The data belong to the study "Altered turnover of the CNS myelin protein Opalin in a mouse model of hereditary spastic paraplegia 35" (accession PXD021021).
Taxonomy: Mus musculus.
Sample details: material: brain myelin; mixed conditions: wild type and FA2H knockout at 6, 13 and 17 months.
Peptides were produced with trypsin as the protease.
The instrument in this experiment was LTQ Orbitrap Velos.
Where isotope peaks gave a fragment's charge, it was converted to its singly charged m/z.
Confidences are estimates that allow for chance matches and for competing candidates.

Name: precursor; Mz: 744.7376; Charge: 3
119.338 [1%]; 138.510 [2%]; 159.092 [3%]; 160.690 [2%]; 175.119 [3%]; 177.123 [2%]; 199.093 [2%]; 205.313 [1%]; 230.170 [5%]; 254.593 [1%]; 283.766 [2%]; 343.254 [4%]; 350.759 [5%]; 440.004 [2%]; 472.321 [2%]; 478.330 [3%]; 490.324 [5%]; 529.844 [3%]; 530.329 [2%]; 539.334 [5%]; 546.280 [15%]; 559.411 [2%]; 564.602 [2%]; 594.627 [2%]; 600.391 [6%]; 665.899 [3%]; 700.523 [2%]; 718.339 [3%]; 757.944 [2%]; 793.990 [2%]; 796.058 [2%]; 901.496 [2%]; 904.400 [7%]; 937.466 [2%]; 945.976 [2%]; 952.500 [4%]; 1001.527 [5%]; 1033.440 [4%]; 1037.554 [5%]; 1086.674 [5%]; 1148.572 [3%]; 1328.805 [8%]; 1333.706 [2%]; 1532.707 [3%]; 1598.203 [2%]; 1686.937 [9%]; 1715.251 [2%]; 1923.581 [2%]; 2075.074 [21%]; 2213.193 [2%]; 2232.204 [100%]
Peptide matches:
* [+229.1629]-LK[+229.1629]PGTMIEWGN[+0.9840]NWAR (firm, 98%)
Modified residues: a TMT 6/10/11-plex tag on the N-terminus, a TMT 6/10/11-plex tag on K2 and deamidation on N11
Formula: C96[13C]8H160N24[15N]2O26S
Error: -0.8 ppm
Share of listed intensity explained: 65%
Bond coverage: 9 of 14
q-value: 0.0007
Source protein: Protein NipSnap homolog 1 (Nipsnap1, O55125)
Protein positions: 192-206
Organism: Mus musculus
Stretches of unproven order: P3-T5, G10-N11, N12-A14
Explained peaks:
- 159.092: Imm-W
- 175.119: y1
- 230.170: cleaved tag
- 343.254: b1
- 350.759: b2++
- 478.330: b5++
- 546.280: y4
- 600.391: b7++
- 700.523: b2
- 718.339: y6
- 757.944: b9++
- 904.400: y7
- 1033.440: y8
- 1086.674: b6
- 1328.805: b8
- 1532.707: y13
- 1686.937: b11
- 2232.204: parent